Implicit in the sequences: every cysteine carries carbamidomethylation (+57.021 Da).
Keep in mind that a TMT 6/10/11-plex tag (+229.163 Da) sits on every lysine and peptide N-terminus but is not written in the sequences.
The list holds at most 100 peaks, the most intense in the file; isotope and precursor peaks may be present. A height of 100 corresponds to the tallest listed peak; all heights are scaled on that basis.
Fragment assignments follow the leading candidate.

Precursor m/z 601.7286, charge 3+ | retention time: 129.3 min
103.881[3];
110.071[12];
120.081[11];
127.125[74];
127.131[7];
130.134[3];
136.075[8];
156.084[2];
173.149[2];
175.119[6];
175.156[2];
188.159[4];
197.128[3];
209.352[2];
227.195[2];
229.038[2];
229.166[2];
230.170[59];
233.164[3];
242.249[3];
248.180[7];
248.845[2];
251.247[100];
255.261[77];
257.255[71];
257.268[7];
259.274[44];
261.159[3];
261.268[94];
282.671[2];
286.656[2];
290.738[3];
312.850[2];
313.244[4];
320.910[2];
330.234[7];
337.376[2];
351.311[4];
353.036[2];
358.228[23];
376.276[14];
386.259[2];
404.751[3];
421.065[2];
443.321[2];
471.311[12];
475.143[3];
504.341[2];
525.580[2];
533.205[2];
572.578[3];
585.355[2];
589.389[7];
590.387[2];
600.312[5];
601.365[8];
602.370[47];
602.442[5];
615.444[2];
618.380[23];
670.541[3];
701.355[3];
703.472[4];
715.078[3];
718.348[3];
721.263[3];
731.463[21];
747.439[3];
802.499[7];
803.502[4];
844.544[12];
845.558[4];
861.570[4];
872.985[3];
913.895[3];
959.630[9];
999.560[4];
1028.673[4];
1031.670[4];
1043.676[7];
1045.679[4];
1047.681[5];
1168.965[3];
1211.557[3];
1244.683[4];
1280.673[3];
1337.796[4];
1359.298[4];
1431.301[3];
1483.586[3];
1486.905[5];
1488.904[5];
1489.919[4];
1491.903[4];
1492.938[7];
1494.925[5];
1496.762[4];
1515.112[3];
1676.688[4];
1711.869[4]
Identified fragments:
376.276	y1
959.630	y4
358.228	b1
471.311	b2
618.380	b3
731.463	b4
844.544	b5
330.234	a1
443.321	a2
703.472	a4
120.081	imm. F
230.170	whole tag
127.125	reporter
127.131	reporter
130.134	reporter
Top hit: QIFLIKPEK
Confidence: 0.98
Other candidates: none close
PTMs: only the fixed ones; Molecular formula: C78[13C]12H150N15[15N]3O19; Precursor error: +0.1 ppm; Order taken from the database: K6-E8

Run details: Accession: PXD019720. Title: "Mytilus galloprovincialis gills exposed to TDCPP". The material is from Mytilus galloprovincialis. Experimental condition: run type: fraction series; material: gills; mixed conditions: control, solvent control (acetone) and TDCPP 10 µg/L at 7 and 28 days; extract: high pH reversed-phase peptide fraction; fraction: fraction 8. The proteins had been digested by trypsin. Instrument of acquisition: LTQ Orbitrap Elite.